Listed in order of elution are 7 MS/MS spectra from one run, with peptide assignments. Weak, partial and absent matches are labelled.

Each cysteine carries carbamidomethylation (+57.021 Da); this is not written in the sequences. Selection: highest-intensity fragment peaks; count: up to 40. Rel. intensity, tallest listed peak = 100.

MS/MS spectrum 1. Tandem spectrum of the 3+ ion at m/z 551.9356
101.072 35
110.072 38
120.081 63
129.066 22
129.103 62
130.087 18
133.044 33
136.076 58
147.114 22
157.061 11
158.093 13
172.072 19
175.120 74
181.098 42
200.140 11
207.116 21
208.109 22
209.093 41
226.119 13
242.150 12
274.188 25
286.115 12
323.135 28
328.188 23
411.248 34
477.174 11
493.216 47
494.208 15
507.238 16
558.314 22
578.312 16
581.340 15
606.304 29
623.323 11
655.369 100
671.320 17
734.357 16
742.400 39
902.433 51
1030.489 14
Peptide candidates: {"QPNGNLQCSPFHVR": 0.99}
PTMs: only the fixed ones
Neutral mass: 1652.785 Da
Residues whose order the peaks leave open: Q1-P2, N3-L6
Peak annotations: 655.37 is y5+, 175.12 is y1+, 120.08 is immonium F, 902.43 is y7+, 493.22 is b5-H2O+, 209.09 is b2-NH3+, 742.40 is y6+, 110.07 is immonium H, 101.07 is a1+, 411.25 is y3+, 133.04 is immonium C(cam), 606.30 is b6-H2O+, 323.14 is b3-NH3+, 274.19 is y2+, 328.19 is y5++, 208.11 is b2-H2O+, 558.31 is y4+, 172.07 is int NG, 734.36 is b7-H2O+, 507.24 is y8-NH3++, 1030.49 is y8+, 226.12 is b2+, 158.09 is y1-NH3+, 242.15 is int LQ, 286.12 is int NGN

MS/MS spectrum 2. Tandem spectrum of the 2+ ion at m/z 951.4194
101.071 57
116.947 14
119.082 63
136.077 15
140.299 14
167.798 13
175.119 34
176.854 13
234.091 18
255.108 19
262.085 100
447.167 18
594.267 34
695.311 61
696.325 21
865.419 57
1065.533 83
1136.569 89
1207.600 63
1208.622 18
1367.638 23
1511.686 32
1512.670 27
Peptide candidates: {"TCQGSCAALSGLTGCTTR isolated at M+1": 0.90}
PTMs: only the fixed ones
Neutral mass: 1900.824 Da (M+1 peak)
Residues whose order the peaks leave open: T1-C2, L9-S10, G11-L12, G14-T17
Peak annotations: 262.09 is b2+, 1136.57 is y11+, 1065.53 is y10+, 1207.60 is y12+, 695.31 is y6+, 865.42 is y8+, 101.07 is immonium Q, 175.12 is y1+, 594.27 is y5+, 1511.69 is y15+, 1367.64 is y13+, 447.17 is b4+, 234.09 is a2+

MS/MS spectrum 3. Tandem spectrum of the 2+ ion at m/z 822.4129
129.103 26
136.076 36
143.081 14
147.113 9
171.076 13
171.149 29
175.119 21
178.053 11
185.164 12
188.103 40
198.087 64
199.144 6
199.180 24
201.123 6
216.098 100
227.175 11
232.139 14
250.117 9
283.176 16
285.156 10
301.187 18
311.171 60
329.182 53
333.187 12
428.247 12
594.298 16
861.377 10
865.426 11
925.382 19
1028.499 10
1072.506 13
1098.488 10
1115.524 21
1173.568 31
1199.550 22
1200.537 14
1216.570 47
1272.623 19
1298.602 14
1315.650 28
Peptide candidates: {"NTIVTSYN(+0.98)RNFTGR": 0.65, "NTIVTSYNR(+0.98)NFTGR": 0.20, "NTIVTSYNRN(+0.98)FTGR": 0.15}
Neutral mass: 1642.811 Da
Peak annotations for the leading candidate: 216.10 is b2+, 198.09 is b2-H2O+, 311.17 is b3-H2O+, 329.18 is b3+, 1216.57 is y10+, 188.10 is a2+, 136.08 is immonium Y, 1315.65 is y11+, 1199.55 is y10-NH3+, 1115.52 is y9+, 175.12 is y1+, 301.19 is a3+, 594.30 is y5+, 232.14 is y2+, 1298.60 is y11-NH3+, 428.25 is b4+, 333.19 is y3+, 865.43 is y7+, 1098.49 is y9-NH3+, 1028.50 is y8+, 201.12 is int VT

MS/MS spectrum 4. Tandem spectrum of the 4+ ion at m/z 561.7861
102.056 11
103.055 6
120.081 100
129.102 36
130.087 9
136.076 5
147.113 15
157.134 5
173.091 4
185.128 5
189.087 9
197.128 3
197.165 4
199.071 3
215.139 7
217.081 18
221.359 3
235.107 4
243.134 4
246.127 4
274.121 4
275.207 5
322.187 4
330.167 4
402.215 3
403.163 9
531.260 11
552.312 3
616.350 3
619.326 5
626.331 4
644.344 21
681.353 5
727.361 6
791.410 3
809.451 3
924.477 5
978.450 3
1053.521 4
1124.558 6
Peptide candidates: {"KCLELFSELAEDKENYKK": 0.99}
PTMs: only the fixed ones
Neutral mass: 2243.115 Da
Residues whose order the peaks leave open: K1-L3, S7-E8, N15-Y16
Peak annotations: 120.08 is immonium F, 129.10 is y1-H2O+, 644.34 is b5+, 217.08 is int SE, 147.11 is y1+, 531.26 is b4+, 102.06 is immonium E, 189.09 is int SE-CO, 403.16 is int CLE, 130.09 is y1-NH3+, 215.14 is int LE-CO, 727.36 is y12++, 1124.56 is y9+, 619.33 is y10++, 681.35 is y5+, 924.48 is y7+, 275.21 is y2+, 136.08 is immonium Y, 157.13 is int LA-CO, 185.13 is int LA, 243.13 is int LE, 330.17 is int SEL, 246.13 is int CL-CO, 1053.52 is y8+, 626.33 is b5-H2O+, 274.12 is int CL, 235.11 is int FS, 402.22 is b3+, 616.35 is a5+, 791.41 is b6+, 809.45 is y6+, 199.07 is int SE-H2O, 552.31 is y4+

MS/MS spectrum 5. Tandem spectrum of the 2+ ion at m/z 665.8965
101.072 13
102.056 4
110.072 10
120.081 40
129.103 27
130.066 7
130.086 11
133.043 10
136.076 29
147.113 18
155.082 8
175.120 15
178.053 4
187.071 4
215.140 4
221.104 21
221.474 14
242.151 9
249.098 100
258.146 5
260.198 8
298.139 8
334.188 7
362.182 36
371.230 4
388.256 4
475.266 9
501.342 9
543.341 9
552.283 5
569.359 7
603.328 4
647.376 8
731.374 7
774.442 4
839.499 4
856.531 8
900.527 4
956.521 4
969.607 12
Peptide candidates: {"(-17.03)-QHILQQVLQLK": 0.99}
PTMs: cyclisation to pyroglutamate on the N-terminus
Neutral mass: 1329.778 Da
Residues whose order the peaks leave open: Q1-H2
Peak annotations: 249.10 is b2+, 362.18 is b3+, 129.10 is y1-H2O+, 221.10 is a2+, 147.11 is y1+, 101.07 is immonium Q, 969.61 is y8+, 130.09 is y1-NH3+, 110.07 is immonium H, 475.27 is b4+, 242.15 is int LQ, 501.34 is y4+, 856.53 is y7+, 260.20 is y2+, 731.37 is b6+, 334.19 is a3+, 839.50 is y7-NH3+, 388.26 is y3+, 371.23 is y3-NH3+, 603.33 is b5+

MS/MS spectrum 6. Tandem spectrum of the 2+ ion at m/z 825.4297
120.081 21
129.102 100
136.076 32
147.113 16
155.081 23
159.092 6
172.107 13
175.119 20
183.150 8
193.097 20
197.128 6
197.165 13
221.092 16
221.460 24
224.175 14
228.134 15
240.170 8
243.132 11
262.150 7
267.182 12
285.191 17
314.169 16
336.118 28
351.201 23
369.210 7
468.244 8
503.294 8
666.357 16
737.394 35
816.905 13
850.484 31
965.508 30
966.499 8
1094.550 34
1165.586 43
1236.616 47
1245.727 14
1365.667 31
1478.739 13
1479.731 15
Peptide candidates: {"(+43.01)-KLEAAEDIAYQLSR": 0.99}
PTMs: carbamylation on the N-terminus
Neutral mass: 1648.845 Da
Residues whose order the peaks leave open: Q11-L12
Peak annotations: 1236.62 is y11+, 1165.59 is y10+, 737.39 is y6+, 1094.55 is y9+, 136.08 is immonium Y, 850.48 is y7+, 1365.67 is y12+, 965.51 is y8+, 175.12 is y1+, 285.19 is b2+, 666.36 is y5+, 314.17 is int LEA, 1479.73 is y13+ iso1, 816.91 is parent-NH3++, 1478.74 is y13+, 172.11 is b1+, 267.18 is b2-H2O+, 243.13 is int LE, 468.24 is b4-NH3+, 966.50 is b9-H2O+, 503.29 is y4+, 262.15 is y2+

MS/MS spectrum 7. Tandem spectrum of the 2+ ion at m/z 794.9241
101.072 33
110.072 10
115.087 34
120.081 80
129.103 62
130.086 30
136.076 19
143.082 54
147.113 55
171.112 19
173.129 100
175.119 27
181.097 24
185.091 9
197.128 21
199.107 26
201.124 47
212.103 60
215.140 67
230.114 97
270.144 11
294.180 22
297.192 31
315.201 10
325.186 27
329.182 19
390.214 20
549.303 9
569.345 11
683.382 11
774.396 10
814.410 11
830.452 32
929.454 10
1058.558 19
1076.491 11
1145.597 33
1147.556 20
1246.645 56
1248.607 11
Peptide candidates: {"AASITSEVFNKFFK": 0.99}
PTMs: none
Neutral mass: 1587.834 Da
Residues whose order the peaks leave open: E7-V8, K11-F12
Peak annotations: 173.13 is int SI-CO, 230.11 is b3+, 120.08 is immonium F, 215.14 is int IT, 129.10 is y1-H2O+, 212.10 is b3-H2O+, 1246.65 is y10+, 147.11 is y1+, 143.08 is b2+, 201.12 is int SI, 115.09 is a2+, 1145.60 is y9+, 830.45 is y6+, 130.09 is y1-NH3+, 325.19 is b4-H2O+, 294.18 is y2+, 197.13 is int IT-H2O, 390.21 is int FNK, 1058.56 is y8+, 569.35 is y4+, 683.38 is y5+

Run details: Biological source: Homo sapiens. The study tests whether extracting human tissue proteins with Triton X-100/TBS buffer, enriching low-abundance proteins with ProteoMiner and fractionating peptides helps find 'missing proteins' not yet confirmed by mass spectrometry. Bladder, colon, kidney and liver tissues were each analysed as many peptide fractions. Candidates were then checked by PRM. Experimental condition: material: colon tissue; method: LC-MS/MS, Q Exactive HF. Enzymatic digestion was performed using trypsin. These are HCD spectra.